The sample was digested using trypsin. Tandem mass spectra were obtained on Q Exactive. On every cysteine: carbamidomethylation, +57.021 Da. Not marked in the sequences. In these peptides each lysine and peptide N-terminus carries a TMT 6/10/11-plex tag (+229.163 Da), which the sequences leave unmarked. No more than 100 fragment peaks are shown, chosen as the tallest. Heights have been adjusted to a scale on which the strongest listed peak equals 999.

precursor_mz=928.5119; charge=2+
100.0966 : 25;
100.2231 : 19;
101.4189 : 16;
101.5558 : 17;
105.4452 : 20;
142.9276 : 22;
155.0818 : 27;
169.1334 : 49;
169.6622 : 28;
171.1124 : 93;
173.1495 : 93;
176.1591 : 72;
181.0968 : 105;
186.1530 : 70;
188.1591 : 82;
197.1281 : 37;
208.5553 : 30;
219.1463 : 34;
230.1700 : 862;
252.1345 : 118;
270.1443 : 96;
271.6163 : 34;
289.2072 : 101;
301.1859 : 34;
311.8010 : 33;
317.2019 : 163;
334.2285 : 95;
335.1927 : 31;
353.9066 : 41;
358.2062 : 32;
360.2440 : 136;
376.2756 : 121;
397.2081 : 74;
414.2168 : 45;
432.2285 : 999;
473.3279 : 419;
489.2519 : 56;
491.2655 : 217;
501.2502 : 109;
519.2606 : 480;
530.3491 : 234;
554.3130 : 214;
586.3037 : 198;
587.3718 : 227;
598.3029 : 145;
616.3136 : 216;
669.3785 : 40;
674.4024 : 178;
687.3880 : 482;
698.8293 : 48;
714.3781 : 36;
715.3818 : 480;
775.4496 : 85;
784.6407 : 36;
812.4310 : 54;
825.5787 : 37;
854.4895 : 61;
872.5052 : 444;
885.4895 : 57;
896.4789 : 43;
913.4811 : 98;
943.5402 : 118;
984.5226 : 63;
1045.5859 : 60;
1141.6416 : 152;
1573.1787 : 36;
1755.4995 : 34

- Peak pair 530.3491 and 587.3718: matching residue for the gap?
  The residue mass of glycine (G) is 57.0215, which matches the gap of 57.0227.

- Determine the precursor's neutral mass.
  The value is 1855.009 Da, the product of (m/z − 1.00728) and 2.

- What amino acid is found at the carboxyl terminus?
  K, that is, lysine.

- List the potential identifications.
  SDSPVPTAPTSGGPK
Match confidence: 99%

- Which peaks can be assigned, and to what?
  * 155.0818 = int. GP
* 169.1334 = int. PV-CO
* 197.1281 = int. PV
* 230.1700 = cleaved tag
* 252.1345 = int. PTA-H2O
* 270.1443 = int. PTA
* 289.2072 = a1
* 317.2019 = b1
* 376.2756 = y1
* 414.2168 = b2-H2O
* 432.2285 = b2
* 473.3279 = y2
* 491.2655 = a3
* 501.2502 = b3-H2O
* 519.2606 = b3
* 530.3491 = y3
* 587.3718 = y4
* 598.3029 = b4-H2O
* 616.3136 = b4
* 669.3785 = y12(2+)
* 674.4024 = y5
* 687.3880 = a5
* 715.3818 = b5
* 775.4496 = y6
* 812.4310 = b6
* 854.4895 = y7-H2O
* 872.5052 = y7
* 885.4895 = a7
* 913.4811 = b7
* 943.5402 = y8
* 984.5226 = b8
* 1141.6416 = y10

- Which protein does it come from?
  N(6)-adenosine-methyltransferase catalytic subunit METTL3 (METTL3, Q86U44), residues 48 to 62.

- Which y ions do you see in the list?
  y1, y2, y3, y4, y5, y6, y7, y8, y10 and y12.

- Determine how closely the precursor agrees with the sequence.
  The theoretical value, m/z 928.5119, yields a relative error of 0.0 ppm.